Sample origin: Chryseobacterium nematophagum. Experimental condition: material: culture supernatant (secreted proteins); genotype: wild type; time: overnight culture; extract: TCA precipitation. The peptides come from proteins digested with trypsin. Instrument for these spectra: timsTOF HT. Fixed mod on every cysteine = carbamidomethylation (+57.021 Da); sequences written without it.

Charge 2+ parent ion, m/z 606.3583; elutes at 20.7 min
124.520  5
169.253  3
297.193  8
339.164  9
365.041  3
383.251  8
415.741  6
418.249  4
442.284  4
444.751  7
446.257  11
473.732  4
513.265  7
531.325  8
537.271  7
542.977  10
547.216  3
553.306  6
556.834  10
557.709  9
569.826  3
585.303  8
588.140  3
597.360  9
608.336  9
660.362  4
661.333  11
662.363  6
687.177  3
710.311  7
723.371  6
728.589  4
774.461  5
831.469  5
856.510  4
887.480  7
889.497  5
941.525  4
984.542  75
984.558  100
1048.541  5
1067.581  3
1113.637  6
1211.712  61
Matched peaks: 531.325 [y4+]; 660.362 [y5+]; 415.741 [y7++]; 887.480 [y8+]; 984.542 [y9+]; 556.834 [y10++]; 597.360 [p-H2O++]; 1211.712 [p+]
Peptide call: VKPGGLELKDR, probability 99%
Monoisotopic mass: 1210.7034 Da
Error: -1.1 ppm
Share of listed intensity explained: 37%
Bond coverage: 6 of 10
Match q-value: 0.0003
Source protein: Small ribosomal subunit protein uS5 (rpsE, A0A3M7TBU3)
Species: Chryseobacterium nematophagum
Observed mass: 1210.702 Da